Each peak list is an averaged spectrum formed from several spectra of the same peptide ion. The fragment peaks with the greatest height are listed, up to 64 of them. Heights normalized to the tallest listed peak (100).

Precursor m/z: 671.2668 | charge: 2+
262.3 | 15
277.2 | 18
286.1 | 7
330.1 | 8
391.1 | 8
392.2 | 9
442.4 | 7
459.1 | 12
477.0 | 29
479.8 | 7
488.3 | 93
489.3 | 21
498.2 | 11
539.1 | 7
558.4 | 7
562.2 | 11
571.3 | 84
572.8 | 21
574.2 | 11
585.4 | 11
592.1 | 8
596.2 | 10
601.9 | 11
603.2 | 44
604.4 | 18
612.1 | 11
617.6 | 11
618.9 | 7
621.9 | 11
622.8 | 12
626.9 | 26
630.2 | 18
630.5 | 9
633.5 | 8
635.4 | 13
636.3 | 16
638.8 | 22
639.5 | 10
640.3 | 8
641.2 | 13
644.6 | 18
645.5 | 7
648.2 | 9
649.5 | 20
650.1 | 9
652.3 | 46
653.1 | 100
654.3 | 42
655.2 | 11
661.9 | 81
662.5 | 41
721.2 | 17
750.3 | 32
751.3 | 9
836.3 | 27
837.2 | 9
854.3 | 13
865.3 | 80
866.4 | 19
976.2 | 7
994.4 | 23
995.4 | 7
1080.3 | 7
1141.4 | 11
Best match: EAFEDM(ox)DPESR - 99%
Modified residues: oxidation on M6 | Monoisotopic mass: 1340.5191 Da | Organism: Schizosaccharomyces pombe | Order not shown by the fragments: E1-A2, S10-R11
Labelled peaks: 330.1 [b3-H2O], 391.1 [y3], 459.1 [b4-H2O], 488.3 [y4], 489.3 [y4+i], 571.3 [y9^2], 574.2 [b5-H2O], 592.1 [b5], 603.2 [y5], 661.9 [precursor-H2O^2], 721.2 [b6-H2O], 750.3 [y6], 751.3 [y6+i], 836.3 [b7-H2O], 837.2 [b7-H2O+i], 854.3 [b7], 865.3 [y7], 866.4 [y7+i], 976.2 [y8-H2O], 994.4 [y8], 995.4 [y8+i], 1080.3 [b9], 1141.4 [y9]

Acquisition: The biological source of the sample is Schizosaccharomyces pombe. Ions fragmented via CID. Fragments were measured at unit resolution, so match them within 0.5 m/z.